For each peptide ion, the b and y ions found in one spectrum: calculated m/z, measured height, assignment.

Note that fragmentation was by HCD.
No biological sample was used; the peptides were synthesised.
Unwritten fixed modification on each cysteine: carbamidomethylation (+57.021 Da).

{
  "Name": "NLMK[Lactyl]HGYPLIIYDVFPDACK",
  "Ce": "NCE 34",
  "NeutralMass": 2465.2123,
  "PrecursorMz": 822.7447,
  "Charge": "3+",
  "mz_array": [916.435,1126.571,147.113,1239.655,1080.545,1340.656,865.453,753.371,228.134,563.789,620.331],
  "intensity_array": [10000,8838,6250,4822,4368,2773,2734,2000,1990,1875,1407],
  "ion": ["b7+","b9+","y1+","b10+","b18++","y11+","b14++","b6+","b2+","b9++","b10++"]
}

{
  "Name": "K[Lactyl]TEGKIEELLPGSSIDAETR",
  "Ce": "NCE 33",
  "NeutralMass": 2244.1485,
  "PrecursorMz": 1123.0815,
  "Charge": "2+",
  "mz_array": [1032.496,175.119,1516.749,1145.580,1387.706,1629.833,1258.664,476.246,1454.774,729.414,1213.667,276.167,302.171,616.330,1100.583,431.214,704.357,488.235],
  "intensity_array": [10000,4517,2156,2063,1803,1556,1376,1301,1288,1265,1079,1020,803,785,717,709,651,555],
  "ion": ["y10+","y1+","y14+","y11+","y13+","y15+","y12+","y4+","b13+","b6+","b10+","y2+","b2+","b5+","b9+","b3+","y6+","b4+"]
}

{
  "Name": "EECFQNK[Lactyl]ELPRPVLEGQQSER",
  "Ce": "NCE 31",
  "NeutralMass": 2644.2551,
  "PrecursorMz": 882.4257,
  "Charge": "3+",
  "mz_array": [698.371,175.119,976.513,754.913,819.434,1040.543,1114.077,919.492,324.159,259.092,1142.580,417.191,649.844,808.293,1137.452,704.332,519.252,1250.536,391.194,1045.527,1008.409],
  "intensity_array": [10000,9219,3960,2651,2605,2076,1523,833,682,655,621,483,369,327,314,228,199,146,131,112,100],
  "ion": ["y12++","y1+","y16++","y13++","y14++","y17++","y18++","y15++","y5++","b2+","y10+","y7++","y11++","b6+","b8+","y6+","y4+","b9+","y3+","y9+","b7+"]
}

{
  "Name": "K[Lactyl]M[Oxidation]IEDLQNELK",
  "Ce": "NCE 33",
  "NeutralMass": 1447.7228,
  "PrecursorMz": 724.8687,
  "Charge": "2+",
  "mz_array": [1101.579,348.159,988.495,859.452,503.282,744.425,147.113,260.197,461.243,1248.614,705.312,631.341,590.285,946.455,389.239,818.396],
  "intensity_array": [10000,5723,5327,3728,2727,2622,2482,2286,1595,1411,1262,1256,884,631,617,463],
  "ion": ["y9+","b2+","y8+","y7+","y4+","y6+","y1+","y2+","b3+","y10+","b5+","y5+","b4+","b7+","y3+","b6+"]
}

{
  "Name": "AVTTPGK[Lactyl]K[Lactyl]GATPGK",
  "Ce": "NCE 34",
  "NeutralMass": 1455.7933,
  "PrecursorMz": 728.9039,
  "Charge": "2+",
  "mz_array": [1084.600,542.803,301.187,171.113,530.293,987.547,1185.647,402.235,730.409,272.160,1286.695,593.327,204.134,147.113,930.525,473.272,373.208,927.515,727.398],
  "intensity_array": [10000,7002,5996,2922,1533,1304,1211,1168,1125,1028,1014,859,812,576,394,185,135,82,82],
  "ion": ["y10+","y10++","y3+","b2+","y6+","y9+","y11+","y4+","y7+","b3+","y12+","y11++","y2+","y1+","y8+","y5+","b4+","b8+","b7+"]
}